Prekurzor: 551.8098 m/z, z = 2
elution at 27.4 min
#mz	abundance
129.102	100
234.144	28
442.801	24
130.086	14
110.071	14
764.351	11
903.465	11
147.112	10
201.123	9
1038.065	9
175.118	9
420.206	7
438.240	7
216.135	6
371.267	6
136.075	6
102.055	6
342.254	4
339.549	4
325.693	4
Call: KAGILAEADSK
ID confidence: 0.90
Could also be: n/a
Chemical formula: C47H83N13O17
Precursor error: +1.9 ppm
Intensity explained: 63%
Precursor neutral mass: 1101.605 Da
Residues whose order the peaks leave open: K1-A2, G3-E7, A8-D9
Fragment ions: 102.055 = immonium E, 129.102 = y1-H2O, 130.086 = y1-NH3, 147.112 = y1, 216.135 = y2-H2O, 234.144 = y2, 420.206 = y4, 903.465 = y9

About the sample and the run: Sample details: material: cell pellet. Proteolysis: trypsin. The spectra were recorded on Q Exactive.